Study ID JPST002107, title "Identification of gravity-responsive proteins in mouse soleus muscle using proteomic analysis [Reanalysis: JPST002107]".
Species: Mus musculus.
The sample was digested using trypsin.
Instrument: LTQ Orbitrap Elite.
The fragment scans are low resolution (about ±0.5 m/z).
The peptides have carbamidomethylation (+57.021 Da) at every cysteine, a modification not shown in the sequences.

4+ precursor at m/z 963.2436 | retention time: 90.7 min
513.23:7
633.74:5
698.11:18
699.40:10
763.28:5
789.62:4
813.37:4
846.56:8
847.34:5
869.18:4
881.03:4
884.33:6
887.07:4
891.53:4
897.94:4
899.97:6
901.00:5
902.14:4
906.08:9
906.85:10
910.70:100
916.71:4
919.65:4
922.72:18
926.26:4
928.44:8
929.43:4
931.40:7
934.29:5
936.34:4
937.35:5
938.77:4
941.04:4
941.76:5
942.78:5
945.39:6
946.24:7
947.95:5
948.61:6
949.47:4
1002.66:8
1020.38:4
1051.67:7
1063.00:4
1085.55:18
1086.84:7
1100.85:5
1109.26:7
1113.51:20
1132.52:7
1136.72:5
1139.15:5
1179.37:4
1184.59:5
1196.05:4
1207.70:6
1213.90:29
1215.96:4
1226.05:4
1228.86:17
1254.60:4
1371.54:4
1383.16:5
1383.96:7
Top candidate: TATRLPGCVPAAAQPGSYPALSAQAAQEPAAFWGPLAR, 0.90
PTMs: only the fixed ones | Calculated mass: 3848.9421 Da | Cleavages seen: 7 of 37 | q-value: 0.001 | Protein's organism: Mus musculus | Measured neutral mass: 3848.945 Da | Specificity: one end was not made by the enzyme | Order taken from the database: T1-Q14, P15-P19, A20-A26, Q27-E28, P29-A31, G34-R38
Fragment assignments:
ion	m/z
y5	513.23
y6	699.40
y7	846.56
y10	1085.55
y24²⁺	1228.86
b14²⁺	698.11
b19²⁺	948.61
b26²⁺	1254.60
b28²⁺	1383.16